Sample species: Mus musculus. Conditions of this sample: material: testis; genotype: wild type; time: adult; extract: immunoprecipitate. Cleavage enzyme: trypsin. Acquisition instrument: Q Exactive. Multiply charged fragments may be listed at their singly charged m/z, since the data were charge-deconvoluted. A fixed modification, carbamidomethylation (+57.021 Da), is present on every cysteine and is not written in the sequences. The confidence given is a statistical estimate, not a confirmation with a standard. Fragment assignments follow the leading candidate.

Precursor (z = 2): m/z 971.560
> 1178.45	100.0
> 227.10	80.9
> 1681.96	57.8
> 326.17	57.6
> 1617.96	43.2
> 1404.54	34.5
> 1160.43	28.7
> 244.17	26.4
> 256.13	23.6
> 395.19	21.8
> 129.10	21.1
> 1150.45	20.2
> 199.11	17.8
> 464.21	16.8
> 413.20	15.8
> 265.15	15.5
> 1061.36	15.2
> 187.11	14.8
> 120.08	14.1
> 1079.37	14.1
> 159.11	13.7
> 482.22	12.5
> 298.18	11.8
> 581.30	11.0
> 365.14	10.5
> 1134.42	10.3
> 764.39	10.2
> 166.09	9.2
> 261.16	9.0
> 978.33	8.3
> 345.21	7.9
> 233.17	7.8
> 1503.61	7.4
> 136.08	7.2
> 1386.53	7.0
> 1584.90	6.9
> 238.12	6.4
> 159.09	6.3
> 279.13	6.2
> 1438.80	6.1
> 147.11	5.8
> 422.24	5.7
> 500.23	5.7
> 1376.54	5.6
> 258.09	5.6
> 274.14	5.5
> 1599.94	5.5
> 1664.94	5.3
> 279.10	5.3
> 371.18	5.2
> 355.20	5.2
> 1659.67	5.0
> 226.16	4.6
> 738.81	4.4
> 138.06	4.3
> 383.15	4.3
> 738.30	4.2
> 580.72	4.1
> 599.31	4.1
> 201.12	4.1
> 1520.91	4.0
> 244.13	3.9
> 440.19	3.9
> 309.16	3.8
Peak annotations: 120.08: imm(F); 129.10: y1-18; 147.11: y1; 226.16: y2-18; 233.17: a2; 244.17: y2; 261.16: b2; 345.21: y3; 1520.91: y14-64; 1584.90: y14; 1617.96: y15-64; 1664.94: y15-17; 1681.96: y15
Top candidate: IFPPNIKDVLM(+15.99)ISLTPK [about even]